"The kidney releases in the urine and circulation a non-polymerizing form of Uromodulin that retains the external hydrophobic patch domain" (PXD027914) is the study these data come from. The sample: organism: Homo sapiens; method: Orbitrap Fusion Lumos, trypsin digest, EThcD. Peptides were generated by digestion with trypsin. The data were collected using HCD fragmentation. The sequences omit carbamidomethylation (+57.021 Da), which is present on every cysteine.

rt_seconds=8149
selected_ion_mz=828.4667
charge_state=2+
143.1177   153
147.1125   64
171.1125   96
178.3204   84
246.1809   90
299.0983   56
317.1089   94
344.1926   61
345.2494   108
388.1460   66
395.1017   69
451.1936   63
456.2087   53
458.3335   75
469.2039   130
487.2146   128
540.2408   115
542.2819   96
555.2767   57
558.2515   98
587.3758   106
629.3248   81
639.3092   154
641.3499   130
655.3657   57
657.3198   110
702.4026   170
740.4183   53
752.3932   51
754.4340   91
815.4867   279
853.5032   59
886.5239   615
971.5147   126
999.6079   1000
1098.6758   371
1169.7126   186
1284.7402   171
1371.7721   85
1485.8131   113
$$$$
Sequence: GLGGSDAVLALDEIVVK
P(correct): 50%
Next best: GLGGSDAVLALDELVVK (prob. 50%)
Leucine and isoleucine cannot be told apart here.
Neutral mass: 1654.919 Da
Assigned peaks, taking the likeliest candidate: 143.1177 is a2, 147.1125 is y1, 171.1125 is b2, 246.1809 is y2, 317.1089 is internal GGSD, 345.2494 is y3, 458.3335 is y4, 469.2039 is b6-H2O, 487.2146 is b6, 540.2408 is b7-H2O, 558.2515 is b7, 587.3758 is y5, 629.3248 is a8, 639.3092 is b8-H2O, 657.3198 is b8, 702.4026 is y6, 752.3932 is b9-H2O, 815.4867 is y7, 886.5239 is y8, 999.6079 is y9, 1098.6758 is y10, 1169.7126 is y11, 1284.7402 is y12, 1371.7721 is y13, 1485.8131 is y15